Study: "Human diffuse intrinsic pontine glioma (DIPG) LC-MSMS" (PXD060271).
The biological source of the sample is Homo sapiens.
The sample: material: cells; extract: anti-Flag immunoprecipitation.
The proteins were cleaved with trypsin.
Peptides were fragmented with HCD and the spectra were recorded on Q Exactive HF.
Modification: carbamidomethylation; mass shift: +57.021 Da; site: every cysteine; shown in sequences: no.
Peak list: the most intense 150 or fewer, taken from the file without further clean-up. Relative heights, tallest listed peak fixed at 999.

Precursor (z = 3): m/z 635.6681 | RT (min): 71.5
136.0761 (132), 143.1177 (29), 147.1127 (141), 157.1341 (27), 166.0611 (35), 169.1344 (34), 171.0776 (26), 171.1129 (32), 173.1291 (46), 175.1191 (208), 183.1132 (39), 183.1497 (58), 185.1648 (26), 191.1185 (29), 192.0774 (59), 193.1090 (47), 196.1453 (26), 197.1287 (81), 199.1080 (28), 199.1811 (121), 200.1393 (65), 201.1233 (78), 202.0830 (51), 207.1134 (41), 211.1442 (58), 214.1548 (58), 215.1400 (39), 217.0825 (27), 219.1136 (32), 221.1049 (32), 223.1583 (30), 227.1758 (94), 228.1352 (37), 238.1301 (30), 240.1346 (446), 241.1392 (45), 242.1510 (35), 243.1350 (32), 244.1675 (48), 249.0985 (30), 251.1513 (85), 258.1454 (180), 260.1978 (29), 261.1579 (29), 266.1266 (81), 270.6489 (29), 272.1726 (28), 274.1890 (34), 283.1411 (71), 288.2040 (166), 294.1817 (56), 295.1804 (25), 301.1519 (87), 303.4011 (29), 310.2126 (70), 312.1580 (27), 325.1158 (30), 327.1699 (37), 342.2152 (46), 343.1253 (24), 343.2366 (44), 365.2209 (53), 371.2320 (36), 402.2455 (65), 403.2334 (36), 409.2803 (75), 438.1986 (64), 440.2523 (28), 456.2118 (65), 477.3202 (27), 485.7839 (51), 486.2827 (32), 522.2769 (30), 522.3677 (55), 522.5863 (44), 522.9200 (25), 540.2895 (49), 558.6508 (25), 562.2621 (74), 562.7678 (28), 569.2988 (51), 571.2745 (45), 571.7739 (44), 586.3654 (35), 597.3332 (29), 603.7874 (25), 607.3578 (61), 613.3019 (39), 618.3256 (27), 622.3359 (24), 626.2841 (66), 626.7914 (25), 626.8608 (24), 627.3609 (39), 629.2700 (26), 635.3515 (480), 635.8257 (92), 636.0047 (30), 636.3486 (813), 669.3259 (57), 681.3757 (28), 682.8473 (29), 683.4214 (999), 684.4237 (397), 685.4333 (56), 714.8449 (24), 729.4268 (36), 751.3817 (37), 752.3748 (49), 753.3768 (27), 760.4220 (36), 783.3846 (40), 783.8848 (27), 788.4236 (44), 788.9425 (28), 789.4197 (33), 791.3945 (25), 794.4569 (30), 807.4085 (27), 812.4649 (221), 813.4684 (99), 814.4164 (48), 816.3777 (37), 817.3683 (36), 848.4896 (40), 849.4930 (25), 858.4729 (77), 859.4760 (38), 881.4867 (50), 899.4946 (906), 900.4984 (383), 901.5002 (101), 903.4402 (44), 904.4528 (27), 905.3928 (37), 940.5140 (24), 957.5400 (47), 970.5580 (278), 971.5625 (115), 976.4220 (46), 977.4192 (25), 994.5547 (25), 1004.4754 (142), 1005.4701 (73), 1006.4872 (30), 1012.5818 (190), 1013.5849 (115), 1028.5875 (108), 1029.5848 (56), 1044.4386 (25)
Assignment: LLLHLEELQM(+15.99)EHDIR (probable)
Modified residues: oxidation on M10 | Elemental formula: C83H137N23O26S | Precursor mass error: -0.1 ppm | Share of listed intensity explained: 9% | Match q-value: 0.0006 | Species: Homo sapiens | Measured neutral mass: 1903.982 Da | Stretches of unproven order: L5-E7, L8-Q9
Annotation: 175.1191 -> y1, 199.1811 -> a2, 227.1758 -> b2, 270.6489 -> y4++, 288.2040 -> y2, 403.2334 -> y3, 477.3202 -> b4, 522.2769 -> y4-H2O, 522.5863 -> y12+++, 522.9200 -> y12+++ 13C, 540.2895 -> y4, 669.3259 -> y5, 682.8473 -> y11-CH4SO++, 714.8449 -> y11++, 752.3748 -> y6-CH4SO, 753.3768 -> y6-CH4SO 13C, 816.3777 -> y6, 848.4896 -> b7, 849.4930 -> b7 13C